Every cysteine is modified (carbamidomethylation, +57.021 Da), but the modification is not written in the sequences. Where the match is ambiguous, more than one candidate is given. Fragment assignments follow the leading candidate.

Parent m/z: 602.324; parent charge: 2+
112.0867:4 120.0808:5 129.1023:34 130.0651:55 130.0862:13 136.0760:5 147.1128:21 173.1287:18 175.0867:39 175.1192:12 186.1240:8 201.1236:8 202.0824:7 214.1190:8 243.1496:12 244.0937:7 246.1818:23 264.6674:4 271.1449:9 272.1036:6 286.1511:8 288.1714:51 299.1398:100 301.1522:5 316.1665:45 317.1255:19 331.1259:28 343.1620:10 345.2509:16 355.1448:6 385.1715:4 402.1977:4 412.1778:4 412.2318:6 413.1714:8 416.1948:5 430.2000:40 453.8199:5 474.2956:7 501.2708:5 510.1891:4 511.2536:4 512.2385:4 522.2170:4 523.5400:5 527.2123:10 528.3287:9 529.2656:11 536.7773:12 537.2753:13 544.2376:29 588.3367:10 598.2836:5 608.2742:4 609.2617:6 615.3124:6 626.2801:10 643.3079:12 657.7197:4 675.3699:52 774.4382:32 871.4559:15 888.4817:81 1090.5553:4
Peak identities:
mz,ion
147.1128,y1 +K
246.1818,y2 +V
345.2509,y3 +V
474.2956,y4 +E
588.3367,y5 +N
675.3699,y6 +S
774.4382,y7 +V
888.4817,y8 +N
1090.5553,y9 +W(ox)
316.1665,b2 +LW(ox)
129.1023,y1-18
130.0862,y1-17
871.4559,y8-17
536.7773,y9-18^2
288.1714,a2
186.1240,NV-28 internal
202.0824,SN internal
214.1190,NV internal
244.0937,NE internal
301.1522,NVS internal
317.1255,W(ox)N internal
331.1259,SNE internal
343.1620,NEV internal
416.1948,W(ox)NV internal
537.2753,y9-18^2 iso1
Match: LW(ox)NVSNEVVK [90%]
Elemental formula: C54H86N14O17 | Calculated mass: 1202.6295 Da | Matched intensity: 52% | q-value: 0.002 | Source protein: GATOR2 complex protein WDR24 (WDR24, Q96S15) | Position in protein: 689-698 | Organism: Homo sapiens | Neutral mass: 1202.633 Da | Order not shown by the fragments: none

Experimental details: Sample: Homo sapiens. Recorded for this sample: strain: HEK293T; material: cells; genotype: HA-AKT1 overexpression; time: 48 h post transfection; extract: HA immunoprecipitation, AKT1 gel band. enzyme=trypsin. The instrument was Orbitrap Fusion Lumos, and the fragmentation method was HCD.